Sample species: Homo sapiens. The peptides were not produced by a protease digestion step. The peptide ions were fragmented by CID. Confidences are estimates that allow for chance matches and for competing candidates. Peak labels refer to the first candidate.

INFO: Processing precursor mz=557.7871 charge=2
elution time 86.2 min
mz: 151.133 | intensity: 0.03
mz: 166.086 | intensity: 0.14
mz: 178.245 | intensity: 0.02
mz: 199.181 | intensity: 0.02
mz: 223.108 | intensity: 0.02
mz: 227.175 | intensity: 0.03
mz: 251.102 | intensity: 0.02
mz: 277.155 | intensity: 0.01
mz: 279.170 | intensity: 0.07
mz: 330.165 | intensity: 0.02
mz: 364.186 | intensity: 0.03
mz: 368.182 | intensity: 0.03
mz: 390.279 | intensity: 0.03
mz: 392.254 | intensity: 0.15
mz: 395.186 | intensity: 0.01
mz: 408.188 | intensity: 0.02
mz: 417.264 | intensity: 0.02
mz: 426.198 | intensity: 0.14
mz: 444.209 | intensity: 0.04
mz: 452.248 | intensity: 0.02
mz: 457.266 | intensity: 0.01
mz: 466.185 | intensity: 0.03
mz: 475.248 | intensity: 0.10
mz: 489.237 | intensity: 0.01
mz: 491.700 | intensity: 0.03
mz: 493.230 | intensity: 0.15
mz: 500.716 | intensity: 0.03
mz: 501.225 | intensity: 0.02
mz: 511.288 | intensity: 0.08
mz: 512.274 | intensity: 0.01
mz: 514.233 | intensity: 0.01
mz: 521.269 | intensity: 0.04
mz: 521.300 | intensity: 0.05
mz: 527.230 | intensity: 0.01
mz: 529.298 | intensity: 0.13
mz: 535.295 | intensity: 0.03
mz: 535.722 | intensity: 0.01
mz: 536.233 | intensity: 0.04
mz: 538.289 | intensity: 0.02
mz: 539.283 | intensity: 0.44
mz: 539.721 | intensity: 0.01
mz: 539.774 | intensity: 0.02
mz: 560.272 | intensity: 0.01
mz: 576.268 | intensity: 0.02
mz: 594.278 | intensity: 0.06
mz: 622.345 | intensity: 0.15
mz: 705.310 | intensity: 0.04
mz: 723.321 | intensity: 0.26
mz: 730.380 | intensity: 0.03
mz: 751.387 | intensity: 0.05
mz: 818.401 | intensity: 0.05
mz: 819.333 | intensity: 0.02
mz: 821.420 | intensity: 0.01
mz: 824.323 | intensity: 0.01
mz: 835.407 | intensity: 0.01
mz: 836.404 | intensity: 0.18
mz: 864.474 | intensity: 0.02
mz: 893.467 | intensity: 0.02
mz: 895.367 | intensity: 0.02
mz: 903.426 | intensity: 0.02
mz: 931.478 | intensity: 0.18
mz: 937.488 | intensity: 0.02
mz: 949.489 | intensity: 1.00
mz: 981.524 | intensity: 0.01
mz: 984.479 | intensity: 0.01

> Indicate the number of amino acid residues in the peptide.
A total of 9 residues.

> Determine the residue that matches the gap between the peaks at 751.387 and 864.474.
Here the gap is 113.087, a match for leucine or isoleucine (L/I) with its residue mass of 113.084.

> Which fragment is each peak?
166.086: y1
199.181: internal LI-CO
223.108: a2
227.175: internal LI
251.102: b2
277.155: internal YI
279.170: y2
364.186: b3
392.254: y3
457.266: internal TELI
493.230: b4
521.300: y4
576.268: b5-H2O
594.278: b5
622.345: y5
705.310: b6-H2O
723.321: b6
751.387: y6
818.401: b7-H2O
836.404: b7
864.474: y7
931.478: b8-H2O
949.489: b8

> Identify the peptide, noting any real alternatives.
SYIETELIF (prob. 99%)

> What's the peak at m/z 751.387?
m/z 751.387 represents y6, namely the last 6 residues (ETELIF), charge 1+.

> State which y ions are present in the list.
y1, y2, y3, y4, y5, y6 and y7.